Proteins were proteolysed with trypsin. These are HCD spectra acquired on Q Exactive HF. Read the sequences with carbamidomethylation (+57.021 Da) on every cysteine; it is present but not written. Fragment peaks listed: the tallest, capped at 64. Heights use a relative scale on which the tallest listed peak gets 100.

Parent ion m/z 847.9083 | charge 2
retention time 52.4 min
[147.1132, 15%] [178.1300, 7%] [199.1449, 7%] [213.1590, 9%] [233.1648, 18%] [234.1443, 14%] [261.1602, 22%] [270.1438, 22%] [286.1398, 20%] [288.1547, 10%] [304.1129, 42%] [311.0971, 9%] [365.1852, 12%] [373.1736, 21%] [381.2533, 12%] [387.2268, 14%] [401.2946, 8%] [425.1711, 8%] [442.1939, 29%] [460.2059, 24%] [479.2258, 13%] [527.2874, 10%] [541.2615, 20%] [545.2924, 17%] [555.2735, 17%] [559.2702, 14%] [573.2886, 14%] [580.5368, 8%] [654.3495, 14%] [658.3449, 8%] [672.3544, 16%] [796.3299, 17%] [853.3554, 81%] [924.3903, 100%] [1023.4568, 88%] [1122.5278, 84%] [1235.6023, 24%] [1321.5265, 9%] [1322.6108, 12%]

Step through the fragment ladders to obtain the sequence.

The neutral mass is 1693.802 Da for the 2+ precursor at m/z 847.9083.

For the y series, read from the C-terminus and start from water plus a proton (19.018):
y1 147.1132: +128.0954 = K
y2 234.1443: +87.0311 = S
y3 365.1852: +131.0409 = M
y4 479.2258: +114.0406 = N
y 796.3299: +317.1041 = a mass that would fit M + W
y 853.3554: +57.0255 = G
y 924.3903: +71.0349 = A
y 1023.4568: +99.0665 = V
y 1122.5278: +99.0710 = V
y 1235.6023: +113.0745 = L/I
Going from the last y ion to the whole peptide (MH+): 459.21 = a stretch that the mass alone does not identify

In the b series, reading runs from the N-terminus and begins at a proton (1.007):
b 286.1398: +285.1325 = a mass that would fit E + R, or V + W
b 373.1736: +87.0338 = S
b 460.2059: +87.0323 = S
b 573.2886: +113.0827 = L/I
b 672.3544: +99.0658 = V

What the steps support is <gap 285.1325>SSLVVAG<gap 317.1041>NMSK; they leave the rest open. Each L may be isoleucine.

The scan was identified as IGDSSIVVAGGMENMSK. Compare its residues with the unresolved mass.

IGD weighs 285.132, for the gap of 285.1325.
GME weighs 317.105, for the gap of 317.1041.
The peptide's calculated mass is 1693.802 Da.

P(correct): 99%
Peak assignments: y1 +K 147.1132; y2 +S 234.1443; y3 +M 365.1852; y4 +N 479.2258; y7 +GME 796.3299; y8 +G 853.3554; y9 +A 924.3903; y10 +V 1023.4568; y11 +V 1122.5278; y12 +I 1235.6023; b3 +IGD 286.1398; b4 +S 373.1736; b5 +S 460.2059; b6 +I 573.2886; b7 +V 672.3544; b5-H2O 442.1939; b6-H2O 555.2735; b7-H2O 654.3495; a6 545.2924; VV internal 199.1449; IV internal 213.1590; SSI-H2O internal 270.1438; SSI internal 288.1547; SSIV internal 387.2268